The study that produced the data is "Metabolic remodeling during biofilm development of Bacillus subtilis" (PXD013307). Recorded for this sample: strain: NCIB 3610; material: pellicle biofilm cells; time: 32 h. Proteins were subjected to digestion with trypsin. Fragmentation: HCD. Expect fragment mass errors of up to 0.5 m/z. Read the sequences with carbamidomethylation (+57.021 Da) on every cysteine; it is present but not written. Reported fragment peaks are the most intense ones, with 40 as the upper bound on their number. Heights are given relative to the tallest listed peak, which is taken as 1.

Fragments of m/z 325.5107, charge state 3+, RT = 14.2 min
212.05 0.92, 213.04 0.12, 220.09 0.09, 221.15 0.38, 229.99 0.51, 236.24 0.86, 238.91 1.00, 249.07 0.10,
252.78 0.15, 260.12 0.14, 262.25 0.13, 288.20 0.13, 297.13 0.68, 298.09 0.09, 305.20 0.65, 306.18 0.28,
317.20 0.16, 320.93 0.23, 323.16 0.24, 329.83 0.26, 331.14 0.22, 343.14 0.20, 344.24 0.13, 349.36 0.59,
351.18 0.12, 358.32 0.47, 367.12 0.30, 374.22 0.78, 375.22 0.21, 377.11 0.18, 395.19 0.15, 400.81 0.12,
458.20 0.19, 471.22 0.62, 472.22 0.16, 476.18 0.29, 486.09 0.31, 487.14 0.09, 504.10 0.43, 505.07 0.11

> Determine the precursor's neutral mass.
First m/z − 1.00728, then × 3: 973.510 Da.

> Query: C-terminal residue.
It is lysine (K).

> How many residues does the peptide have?
The peptide is 9 residues long.

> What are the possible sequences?
HTQHPGGLK (99%)

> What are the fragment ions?
236.24 y5^2, 252.78 b4^2, 260.12 y2, 317.20 y3, 329.83 b6^2, 358.32 b7^2, 367.12 b3, 374.22 y4, 375.22 y4 iso1, 471.22 y5, 472.22 y5 iso1, 504.10 b4, 505.07 b4 iso1